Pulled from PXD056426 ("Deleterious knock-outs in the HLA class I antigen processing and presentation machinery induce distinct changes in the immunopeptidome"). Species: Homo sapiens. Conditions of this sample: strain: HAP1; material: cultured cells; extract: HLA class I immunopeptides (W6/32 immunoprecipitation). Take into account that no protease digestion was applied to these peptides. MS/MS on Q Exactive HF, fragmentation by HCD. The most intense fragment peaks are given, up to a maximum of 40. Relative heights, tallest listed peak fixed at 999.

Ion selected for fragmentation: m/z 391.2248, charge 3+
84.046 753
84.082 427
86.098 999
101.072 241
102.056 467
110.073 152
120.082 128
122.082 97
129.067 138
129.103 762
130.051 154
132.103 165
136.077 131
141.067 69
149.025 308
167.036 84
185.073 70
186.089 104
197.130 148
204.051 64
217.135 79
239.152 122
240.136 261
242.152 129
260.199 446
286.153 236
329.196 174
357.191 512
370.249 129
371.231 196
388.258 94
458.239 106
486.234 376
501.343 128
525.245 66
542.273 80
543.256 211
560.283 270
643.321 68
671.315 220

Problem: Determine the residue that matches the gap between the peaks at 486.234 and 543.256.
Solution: They sit 57.022 apart, and that matches glycine (G) (residue mass 57.021).

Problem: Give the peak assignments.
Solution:
132.103  y1+
260.199  y2+
388.258  y3+
501.343  y4+
286.153  b2+
357.191  b3+
486.234  b4+
543.256  b5+
671.315  b6+
370.249  y3-H2O+
371.231  y3-NH3+
525.245  b5-H2O+
329.196  a3+
458.239  a4+
643.321  a6+
186.089  internal GQ
242.152  internal QL
84.046  imm. E-H2O
84.082  imm. K-NH3
86.098  imm. L/I
101.072  imm. Q
102.056  imm. E

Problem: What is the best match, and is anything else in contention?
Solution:
- REAEGQLQKL 0.99

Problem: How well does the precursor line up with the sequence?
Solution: The error is +14.4 ppm relative to the theoretical m/z of 391.2192.